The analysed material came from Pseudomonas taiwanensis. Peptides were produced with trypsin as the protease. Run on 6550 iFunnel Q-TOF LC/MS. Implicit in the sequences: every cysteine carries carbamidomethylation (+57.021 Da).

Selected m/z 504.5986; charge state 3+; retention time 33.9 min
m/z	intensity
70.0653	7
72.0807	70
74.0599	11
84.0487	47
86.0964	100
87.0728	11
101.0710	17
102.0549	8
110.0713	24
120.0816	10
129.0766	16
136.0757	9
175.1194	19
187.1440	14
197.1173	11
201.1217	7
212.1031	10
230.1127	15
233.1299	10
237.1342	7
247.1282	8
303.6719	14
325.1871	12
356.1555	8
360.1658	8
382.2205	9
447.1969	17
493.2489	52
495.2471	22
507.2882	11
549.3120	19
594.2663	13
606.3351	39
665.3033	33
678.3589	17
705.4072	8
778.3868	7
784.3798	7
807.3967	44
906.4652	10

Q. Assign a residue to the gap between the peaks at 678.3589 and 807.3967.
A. Difference 129.0378, in line with glutamate (E) (residue mass 129.0426).

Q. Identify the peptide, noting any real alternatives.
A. HVQQLVEENFLR (confidence 99%)

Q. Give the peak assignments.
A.
* 72.08 = immonium V
* 86.10 = immonium L/I
* 101.07 = immonium Q
* 102.05 = immonium E
* 110.07 = immonium H
* 120.08 = immonium F
* 175.12 = y1
* 237.13 = b2
* 247.13 = b4++
* 303.67 = b5++
* 493.25 = b4
* 549.31 = y4
* 606.34 = b5
* 678.36 = y5
* 705.41 = b6
* 807.40 = y6
* 906.47 = y7

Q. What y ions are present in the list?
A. y1, y4, y5, y6 and y7.

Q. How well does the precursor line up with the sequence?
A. Error in ppm: -10.1 (calculated m/z 504.6037).

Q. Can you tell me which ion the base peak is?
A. The peak at m/z 86.0964 is assigned to immonium L/I, which represents the immonium ion of leucine or isoleucine.

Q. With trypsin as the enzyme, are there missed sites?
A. Zero.